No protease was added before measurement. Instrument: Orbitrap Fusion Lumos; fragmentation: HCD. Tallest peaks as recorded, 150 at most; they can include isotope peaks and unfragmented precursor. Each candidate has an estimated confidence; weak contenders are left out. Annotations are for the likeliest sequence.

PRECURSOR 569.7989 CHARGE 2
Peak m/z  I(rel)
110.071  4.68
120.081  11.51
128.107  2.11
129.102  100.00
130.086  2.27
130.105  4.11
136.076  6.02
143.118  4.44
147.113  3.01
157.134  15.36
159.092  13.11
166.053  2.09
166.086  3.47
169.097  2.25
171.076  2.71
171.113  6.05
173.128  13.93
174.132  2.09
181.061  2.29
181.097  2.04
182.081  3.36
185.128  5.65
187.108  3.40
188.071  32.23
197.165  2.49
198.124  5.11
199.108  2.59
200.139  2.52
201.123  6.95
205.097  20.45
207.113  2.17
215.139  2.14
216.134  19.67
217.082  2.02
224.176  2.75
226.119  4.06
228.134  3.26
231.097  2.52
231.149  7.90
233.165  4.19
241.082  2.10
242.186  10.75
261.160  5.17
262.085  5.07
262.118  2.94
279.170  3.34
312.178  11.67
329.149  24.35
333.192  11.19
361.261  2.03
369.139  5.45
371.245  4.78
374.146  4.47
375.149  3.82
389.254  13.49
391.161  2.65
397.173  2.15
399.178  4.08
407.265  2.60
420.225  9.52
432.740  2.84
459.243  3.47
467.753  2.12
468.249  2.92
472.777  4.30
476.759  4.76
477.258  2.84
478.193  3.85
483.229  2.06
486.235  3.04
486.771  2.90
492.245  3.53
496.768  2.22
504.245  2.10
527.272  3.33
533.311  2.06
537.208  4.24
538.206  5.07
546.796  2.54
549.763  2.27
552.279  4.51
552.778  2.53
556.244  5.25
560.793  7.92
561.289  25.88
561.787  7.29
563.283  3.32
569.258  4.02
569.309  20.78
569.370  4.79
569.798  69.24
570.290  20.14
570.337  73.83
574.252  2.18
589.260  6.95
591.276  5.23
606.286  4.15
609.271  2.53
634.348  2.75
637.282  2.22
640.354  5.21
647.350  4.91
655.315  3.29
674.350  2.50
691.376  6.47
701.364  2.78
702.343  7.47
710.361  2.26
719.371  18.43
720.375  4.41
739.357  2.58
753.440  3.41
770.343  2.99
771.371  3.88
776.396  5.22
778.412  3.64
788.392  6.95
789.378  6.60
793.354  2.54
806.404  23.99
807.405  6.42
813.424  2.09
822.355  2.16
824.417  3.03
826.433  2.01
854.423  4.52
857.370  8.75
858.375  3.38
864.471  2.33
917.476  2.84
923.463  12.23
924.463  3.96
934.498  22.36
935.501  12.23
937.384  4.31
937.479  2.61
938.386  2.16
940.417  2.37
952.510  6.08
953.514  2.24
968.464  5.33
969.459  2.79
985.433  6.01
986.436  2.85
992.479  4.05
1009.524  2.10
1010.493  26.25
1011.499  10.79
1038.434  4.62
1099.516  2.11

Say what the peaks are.
parent++ at 569.80; y8 at 1010.49; parent-NH3++ at 561.29; b7 at 806.40; b8 at 934.50; y1 at 205.10; b2 at 216.13; b6 at 719.37; W immonium at 159.09; b8 isotope at 935.50; y7 at 923.46; F immonium at 120.08; y2 at 333.19; y8 isotope at 1011.50; y3 at 420.23; parent-H2O++ at 560.79; b6-NH3 at 702.34; parent-NH3++ isotope at 561.79; b5-NH3 at 589.26; b7-H2O at 788.39; b7-NH3 at 789.38; a6 at 691.38; b7 isotope at 807.41; y6 at 776.40; b2-H2O at 198.12; y5 at 647.35; b6 isotope at 720.38; b5 at 606.29; y8-H2O at 992.48; y7 isotope at 924.46; internal SFEN at 478.19; a7 at 778.41; b4 at 492.25; b8-NH3++ at 459.24; b8-NH3 at 917.48; b6-H2O at 701.36; internal FEN at 391.16; b2-NH3 at 199.11; b8++ at 467.75; internal FENI at 504.25; y4 at 533.31

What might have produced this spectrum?
KSFENISKW 99%

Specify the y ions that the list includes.
y1, y2, y3, y4, y5, y6, y7 and y8.

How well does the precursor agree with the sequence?
Compared with the calculated m/z (569.7982), the error amounts to +1.2 ppm.

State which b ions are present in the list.
b2, b4, b5, b6, b7 and b8.

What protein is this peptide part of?
Ras-related protein Rab-10 (RAB10, P61026), residues 95 to 103.